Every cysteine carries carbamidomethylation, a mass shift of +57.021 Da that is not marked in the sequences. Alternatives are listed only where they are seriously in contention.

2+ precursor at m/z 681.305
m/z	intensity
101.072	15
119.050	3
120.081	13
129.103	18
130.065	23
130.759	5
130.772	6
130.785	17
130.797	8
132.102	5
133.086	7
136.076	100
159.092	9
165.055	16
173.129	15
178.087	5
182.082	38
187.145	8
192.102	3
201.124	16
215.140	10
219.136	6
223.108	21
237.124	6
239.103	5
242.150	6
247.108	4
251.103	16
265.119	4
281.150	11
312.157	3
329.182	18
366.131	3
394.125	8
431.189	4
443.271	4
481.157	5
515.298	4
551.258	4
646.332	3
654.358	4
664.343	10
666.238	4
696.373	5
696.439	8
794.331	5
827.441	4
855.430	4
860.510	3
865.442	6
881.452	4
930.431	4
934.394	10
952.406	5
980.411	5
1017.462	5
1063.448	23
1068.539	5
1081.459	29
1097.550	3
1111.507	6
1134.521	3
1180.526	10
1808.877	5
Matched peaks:
101.072,immonium Q
136.076,immonium Y
159.092,immonium W
173.129,int(TV-CO)
182.082,y1
201.124,int(TV)
223.108,a2
251.103,b2
281.150,y2
366.131,b3
481.157,b4
515.298,int(KWTV)
666.238,b6
696.373,y5
794.331,b7
881.452,y7
980.411,b8
1063.448,b9-H2O
1081.459,b9
1111.507,y9
1180.526,b10
Ranking:
  YSDDGQKWTVY	0.99
Monoisotopic mass: 1360.5935 Da; Bond coverage: 8 of 10; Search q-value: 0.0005; Species: Homo sapiens; Precursor neutral mass: 1360.595 Da; Order not shown by the fragments: Y1-S2, G5-Q6

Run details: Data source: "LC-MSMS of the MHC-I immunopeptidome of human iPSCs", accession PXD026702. The sample analysed here came from Homo sapiens. The study profiles MHC class I-presented peptides of human induced pluripotent stem cells to find pluripotency-associated peptides that could serve as shared tumor-specific antigens. Three iPSC lines were analysed either untreated or after interferon gamma treatment to raise MHC-I levels, each in two technical injections. Prep note: protease digestion skipped. Data were collected on Q Exactive HF.